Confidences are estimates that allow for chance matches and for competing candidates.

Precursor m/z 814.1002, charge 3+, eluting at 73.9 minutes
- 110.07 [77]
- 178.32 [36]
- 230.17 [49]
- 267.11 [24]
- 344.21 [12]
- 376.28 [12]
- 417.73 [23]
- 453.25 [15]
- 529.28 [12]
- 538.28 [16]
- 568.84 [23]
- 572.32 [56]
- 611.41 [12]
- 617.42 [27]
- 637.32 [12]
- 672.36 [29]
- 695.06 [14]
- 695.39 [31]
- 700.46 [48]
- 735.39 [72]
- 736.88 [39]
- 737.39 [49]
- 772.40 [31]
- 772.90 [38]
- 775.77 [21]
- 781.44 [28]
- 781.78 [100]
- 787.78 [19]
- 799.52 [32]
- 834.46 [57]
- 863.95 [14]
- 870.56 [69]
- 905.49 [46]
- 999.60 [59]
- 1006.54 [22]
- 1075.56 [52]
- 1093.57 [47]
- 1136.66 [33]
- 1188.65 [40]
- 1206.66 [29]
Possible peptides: {"(+229.16)-NLDYVATSIHEAVT(+79.97)K(+229.16)IQ": "99%"}
Chemical formula: C100[13C]8H177N24[15N]2O35P
Precursor error: -1.2 ppm
Explained intensity: 76%
Bonds covered: 12 of 16
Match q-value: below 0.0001
Order taken from the database: L2-D3, V13-T14, K15-Q17
Explained peaks:
imm. H 110.07
intact tag 230.17
int(HE) 267.11
b1 344.21
y8-H3PO4 2+ 568.84
b3 572.32
y3 617.42
b10 2+ 672.36
y4-H3PO4 700.46
b4 735.39
b11 2+ 736.88
b11 2+ isotope 737.39
b12 2+ 772.40
b12 2+ isotope 772.90
precursor-H3PO4 3+ 781.44
y5-H3PO4 799.52
b5 834.46
y6-H3PO4 870.56
b6 905.49
y7-H3PO4 999.60
b7 1006.54
b8-H2O 1075.56
b8 1093.57
y8-H3PO4 1136.66
b9-H2O 1188.65
b9 1206.66

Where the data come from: Sample source (organism): Mus musculus. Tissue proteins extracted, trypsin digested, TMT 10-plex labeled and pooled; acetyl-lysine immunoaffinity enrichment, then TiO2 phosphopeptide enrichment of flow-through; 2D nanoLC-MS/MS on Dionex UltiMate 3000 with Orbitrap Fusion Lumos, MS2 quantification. Conditions of this sample: strain: C57BL/6J; material: quadriceps muscle; extract: TiO2 phosphopeptide enrichment (acetyl-lysine flow-through); sex: female; mixed groups: young, aged, aged + Corylin, pooled reference. Digested with trypsin. The peptides were measured on Orbitrap Fusion Lumos.